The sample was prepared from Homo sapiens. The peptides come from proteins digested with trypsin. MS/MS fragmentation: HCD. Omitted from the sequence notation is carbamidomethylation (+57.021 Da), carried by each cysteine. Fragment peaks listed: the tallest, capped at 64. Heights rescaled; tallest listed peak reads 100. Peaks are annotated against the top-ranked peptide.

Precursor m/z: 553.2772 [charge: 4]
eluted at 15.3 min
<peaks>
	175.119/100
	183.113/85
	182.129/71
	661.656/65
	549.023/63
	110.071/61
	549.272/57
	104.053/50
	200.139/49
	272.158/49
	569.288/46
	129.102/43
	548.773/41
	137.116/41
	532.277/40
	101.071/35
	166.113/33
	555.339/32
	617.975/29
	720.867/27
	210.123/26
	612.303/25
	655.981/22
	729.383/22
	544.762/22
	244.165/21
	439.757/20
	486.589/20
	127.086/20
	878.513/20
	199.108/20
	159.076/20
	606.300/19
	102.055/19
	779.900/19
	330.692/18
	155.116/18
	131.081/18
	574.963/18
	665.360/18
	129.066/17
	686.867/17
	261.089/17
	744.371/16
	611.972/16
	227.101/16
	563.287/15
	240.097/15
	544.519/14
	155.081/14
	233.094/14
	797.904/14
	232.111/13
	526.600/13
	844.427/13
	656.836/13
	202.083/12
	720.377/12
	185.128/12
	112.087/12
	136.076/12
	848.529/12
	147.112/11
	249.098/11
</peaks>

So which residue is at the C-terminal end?
It is arginine (R).

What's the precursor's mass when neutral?
2209.080 Da, where the mass equals 4 times (m/z − 1.00728).

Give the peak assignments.
175.12 is y1, 166.11 is y2^2, 330.69 is y5^2, 729.38 is y11^2, 486.59 is y11^3, 797.90 is y12^2, 532.28 is y12^3, 574.96 is y13^3, 617.98 is y14^3, 661.66 is y15^3, 555.34 is y4-H2O, 656.84 is y10-NH3^2, 720.38 is y11-H2O^2, 720.87 is y11-NH3^2, 210.12 is b2-H2O, 101.07 is a1, 200.14 is a2, 548.77 is p-H2O^4, 549.02 is p-NH3^4, 233.09 is internal-ME-CO, 261.09 is internal-ME, 102.06 is immonium E, 104.05 is immonium M, 110.07 is immonium H, 112.09 is immonium R-NH3, 549.27 is p-NH3^4 M+1

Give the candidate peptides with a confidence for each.
QVMEQHQQQRQESLERR
Estimated confidence: 0.99

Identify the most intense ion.
The peak at m/z 175.119 is y1: the last residue (R), charge 1+.

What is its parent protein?
Ena/VASP-like protein (EVL, Q9UI08), residues 140 to 156.

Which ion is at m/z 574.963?
Assignment for m/z 574.963: y13^3, i.e. the last 13 residues (QHQQQRQESLERR), charge 3+.